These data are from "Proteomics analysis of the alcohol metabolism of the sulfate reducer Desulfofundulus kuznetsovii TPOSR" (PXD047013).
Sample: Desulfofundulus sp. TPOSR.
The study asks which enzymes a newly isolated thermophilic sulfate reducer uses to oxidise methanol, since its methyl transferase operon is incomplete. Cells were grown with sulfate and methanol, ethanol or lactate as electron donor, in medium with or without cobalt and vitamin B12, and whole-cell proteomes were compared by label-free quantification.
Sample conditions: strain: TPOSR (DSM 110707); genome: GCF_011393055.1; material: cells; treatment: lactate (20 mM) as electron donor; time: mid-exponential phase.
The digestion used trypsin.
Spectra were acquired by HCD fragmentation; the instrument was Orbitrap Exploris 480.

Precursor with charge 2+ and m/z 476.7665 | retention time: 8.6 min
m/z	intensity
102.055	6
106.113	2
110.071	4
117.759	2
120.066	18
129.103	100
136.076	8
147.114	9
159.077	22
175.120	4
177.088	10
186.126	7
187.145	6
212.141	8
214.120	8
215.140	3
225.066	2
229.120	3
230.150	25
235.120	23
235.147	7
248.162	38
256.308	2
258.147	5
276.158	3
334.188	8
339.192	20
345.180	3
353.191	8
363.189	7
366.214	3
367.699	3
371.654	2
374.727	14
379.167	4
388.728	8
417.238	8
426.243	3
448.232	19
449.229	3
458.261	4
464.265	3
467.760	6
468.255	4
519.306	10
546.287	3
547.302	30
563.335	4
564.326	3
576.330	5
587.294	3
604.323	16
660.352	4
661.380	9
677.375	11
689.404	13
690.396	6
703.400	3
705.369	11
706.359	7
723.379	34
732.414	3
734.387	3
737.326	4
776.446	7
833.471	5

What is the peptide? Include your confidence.
- TKPHVNVGT (99%)

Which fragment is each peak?
120.066 -> y1; 177.088 -> y2; 276.158 -> y3; 723.379 -> y7; 426.243 -> y8++; 230.150 -> b2; 464.265 -> b4; 563.335 -> b5; 677.375 -> b6; 339.192 -> b6++; 776.446 -> b7; 388.728 -> b7++; 833.471 -> b8; 417.238 -> b8++; 102.055 -> y1-H2O; 159.077 -> y2-H2O; 258.147 -> y3-H2O; 705.369 -> y7-H2O; 706.359 -> y7-NH3; 353.191 -> y7-H2O++; 212.141 -> b2-H2O; 660.352 -> b6-NH3; 467.760 -> precursor-H2O++; 468.255 -> precursor-NH3++; 334.188 -> internal PHV; 448.232 -> internal PHVN; 547.302 -> internal PHVNV; 604.323 -> internal PHVNVG; 110.071 -> immonium H

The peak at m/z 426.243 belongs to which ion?
m/z 426.243 is identified as y8++, representing the last 8 residues (KPHVNVGT), charge 2+.

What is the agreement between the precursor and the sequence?
Error +4.9 ppm vs. calculated m/z 476.7642.

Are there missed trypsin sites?
Missed sites: 0.